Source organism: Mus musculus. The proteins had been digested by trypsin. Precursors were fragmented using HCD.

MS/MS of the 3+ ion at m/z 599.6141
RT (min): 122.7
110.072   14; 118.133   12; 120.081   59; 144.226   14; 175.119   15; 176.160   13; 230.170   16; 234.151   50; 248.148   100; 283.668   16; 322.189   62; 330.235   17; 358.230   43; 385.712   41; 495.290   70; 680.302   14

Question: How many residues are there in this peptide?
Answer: 13 residues long.

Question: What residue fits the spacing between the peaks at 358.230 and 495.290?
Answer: The gap amounts to 137.060; the matching residue is histidine (H) at residue mass 137.059.

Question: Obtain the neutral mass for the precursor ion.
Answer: That works out to 1795.820 Da: (m/z − 1.00728) × 3.

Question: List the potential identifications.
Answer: (+229.16)-QHAFGM(+15.99)AENEDFR (0.99)

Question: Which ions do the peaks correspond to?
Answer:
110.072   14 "H immonium"; 118.133   12 "unassigned"; 120.081   59 "F immonium"; 144.226   14 "unassigned"; 175.119   15 "y1"; 176.160   13 "unassigned"; 230.170   16 "tag ion"; 234.151   50 "unassigned"; 248.148   100 "b2++"; 283.668   16 "b3++"; 322.189   62 "y2"; 330.235   17 "a1"; 358.230   43 "b1"; 385.712   41 "b5++"; 495.290   70 "b2"; 680.302   14 "y5"